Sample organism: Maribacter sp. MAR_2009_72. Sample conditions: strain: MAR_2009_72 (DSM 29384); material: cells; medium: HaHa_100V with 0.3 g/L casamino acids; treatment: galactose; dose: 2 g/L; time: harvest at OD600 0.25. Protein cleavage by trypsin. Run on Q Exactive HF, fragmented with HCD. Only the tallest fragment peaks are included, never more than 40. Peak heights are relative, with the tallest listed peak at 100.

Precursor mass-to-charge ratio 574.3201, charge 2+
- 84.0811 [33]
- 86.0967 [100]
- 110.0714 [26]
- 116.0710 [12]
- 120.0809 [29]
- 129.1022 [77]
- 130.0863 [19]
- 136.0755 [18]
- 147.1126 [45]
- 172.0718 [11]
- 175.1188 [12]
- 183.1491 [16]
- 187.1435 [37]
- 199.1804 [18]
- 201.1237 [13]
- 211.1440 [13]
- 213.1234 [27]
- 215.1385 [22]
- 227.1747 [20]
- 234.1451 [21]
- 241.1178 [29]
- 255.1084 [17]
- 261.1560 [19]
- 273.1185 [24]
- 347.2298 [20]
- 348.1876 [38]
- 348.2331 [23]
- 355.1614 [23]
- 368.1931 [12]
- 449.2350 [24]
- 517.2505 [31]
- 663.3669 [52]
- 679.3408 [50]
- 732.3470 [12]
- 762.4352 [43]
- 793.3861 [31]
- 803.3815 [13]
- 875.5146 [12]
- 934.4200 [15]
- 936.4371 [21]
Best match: GNTLVTIGSASK (confidence 99%)
Mods: none
Molecular formula: C48H86N14O18
Theoretical neutral mass: 1146.6245 Da
Mass error: +1.0 ppm
Intensity explained: 45%
Cleavages seen: 7 of 11
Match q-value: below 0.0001
Residues whose order the peaks leave open: G1-N2, T6-I7, G8-A10
Fragment matches:
- 84.0811 [33] = K-NH3 immonium
- 86.0967 [100] = L/I immonium
- 110.0714 [26] = unknown
- 116.0710 [12] = unknown
- 120.0809 [29] = unknown
- 129.1022 [77] = y1-H2O
- 130.0863 [19] = y1-NH3
- 136.0755 [18] = unknown
- 147.1126 [45] = y1
- 172.0718 [11] = b2
- 175.1188 [12] = unknown
- 183.1491 [16] = unknown
- 187.1435 [37] = unknown
- 199.1804 [18] = unknown
- 201.1237 [13] = unknown
- 211.1440 [13] = unknown
- 213.1234 [27] = unknown
- 215.1385 [22] = unknown
- 227.1747 [20] = unknown
- 234.1451 [21] = y2
- 241.1178 [29] = unknown
- 255.1084 [17] = b3-H2O
- 261.1560 [19] = unknown
- 273.1185 [24] = b3
- 347.2298 [20] = unknown
- 348.1876 [38] = unknown
- 348.2331 [23] = unknown
- 355.1614 [23] = unknown
- 368.1931 [12] = b4-H2O
- 449.2350 [24] = y5
- 517.2505 [31] = unknown
- 663.3669 [52] = y7
- 679.3408 [50] = unknown
- 732.3470 [12] = unknown
- 762.4352 [43] = y8
- 793.3861 [31] = unknown
- 803.3815 [13] = unknown
- 875.5146 [12] = y9
- 934.4200 [15] = unknown
- 936.4371 [21] = unknown